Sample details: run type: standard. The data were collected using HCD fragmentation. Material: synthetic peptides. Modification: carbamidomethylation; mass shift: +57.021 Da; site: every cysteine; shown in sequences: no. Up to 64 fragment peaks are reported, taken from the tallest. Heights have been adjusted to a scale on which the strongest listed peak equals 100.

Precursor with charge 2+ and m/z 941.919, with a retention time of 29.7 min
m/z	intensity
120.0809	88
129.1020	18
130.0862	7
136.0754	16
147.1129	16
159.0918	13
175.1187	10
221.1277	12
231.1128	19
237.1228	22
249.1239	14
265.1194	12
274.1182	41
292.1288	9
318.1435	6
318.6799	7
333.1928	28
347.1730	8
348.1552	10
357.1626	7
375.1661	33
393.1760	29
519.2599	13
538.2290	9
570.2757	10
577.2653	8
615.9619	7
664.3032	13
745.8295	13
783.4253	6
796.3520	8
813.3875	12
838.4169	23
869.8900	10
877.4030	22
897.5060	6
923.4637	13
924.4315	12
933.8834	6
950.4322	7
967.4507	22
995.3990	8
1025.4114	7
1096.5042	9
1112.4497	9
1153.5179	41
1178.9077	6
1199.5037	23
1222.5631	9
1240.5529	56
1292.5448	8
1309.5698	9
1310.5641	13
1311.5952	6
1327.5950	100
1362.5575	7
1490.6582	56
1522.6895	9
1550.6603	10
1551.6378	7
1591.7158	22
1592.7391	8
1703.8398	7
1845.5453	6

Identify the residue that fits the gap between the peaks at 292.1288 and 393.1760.
The interval measures 101.0472 and matches threonine (T), residue mass 101.0477.

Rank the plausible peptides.
GSFTYSSGEEYRGEWK (prob. 0.99)

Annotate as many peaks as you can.
120.0809 -> immonium F; 129.1020 -> y1-H2O+; 130.0862 -> y1-NH3+; 136.0754 -> immonium Y; 147.1129 -> y1+; 159.0918 -> immonium W; 221.1277 -> int(FT-CO); 231.1128 -> int(FT-H2O); 237.1228 -> int(TY-CO); 249.1239 -> int(FT); 265.1194 -> int(TY); 274.1182 -> b3-H2O+; 292.1288 -> b3+; 333.1928 -> y2+; 375.1661 -> b4-H2O+; 393.1760 -> b4+; 519.2599 -> y4+; 538.2290 -> b5-H2O+; 577.2653 -> y9++; 664.3032 -> y11++; 745.8295 -> y12++; 796.3520 -> y13++; 838.4169 -> y6+; 869.8900 -> y14++; 950.4322 -> y7-NH3+; 967.4507 -> y7+; 1096.5042 -> y8+; 1153.5179 -> y9+; 1222.5631 -> y10-H2O+; 1240.5529 -> y10+; 1309.5698 -> y11-H2O+; 1310.5641 -> y11-NH3+; 1327.5950 -> y11+; 1490.6582 -> y12+; 1550.6603 -> b14+; 1591.7158 -> y13+